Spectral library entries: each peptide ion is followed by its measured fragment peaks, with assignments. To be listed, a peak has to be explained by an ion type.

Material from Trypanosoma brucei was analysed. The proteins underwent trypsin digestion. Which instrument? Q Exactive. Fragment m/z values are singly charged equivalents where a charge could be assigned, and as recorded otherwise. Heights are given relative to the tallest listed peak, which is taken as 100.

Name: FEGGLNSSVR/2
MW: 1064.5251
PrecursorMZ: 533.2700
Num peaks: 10
102.056 11 Imm-E
120.081 93 Imm-F
175.119 31 y1
249.124 43 a2
277.119 14 b2
448.252 11 y4
562.298 18 y5
732.405 9 y7
789.423 100 y8
918.465 18 y9
Match confidence: firm

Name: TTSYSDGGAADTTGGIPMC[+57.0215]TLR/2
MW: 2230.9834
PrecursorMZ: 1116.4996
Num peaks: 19
136.076 8 Imm-Y
175.120 8 y1
185.092 2 b2-H2O
203.103 2 b2
272.124 6 b3-H2O
389.250 2 y3
549.279 4 y4
760.346 2 y6-NH3
777.376 100 y6
822.328 3 b9-H2O
947.473 7 y8
1004.504 12 y9
1105.553 10 y10
1206.605 10 y11
1321.619 15 y12
1392.652 17 y13
1463.693 3 y14
1520.712 3 y15
1577.747 2 y16
Match confidence: firm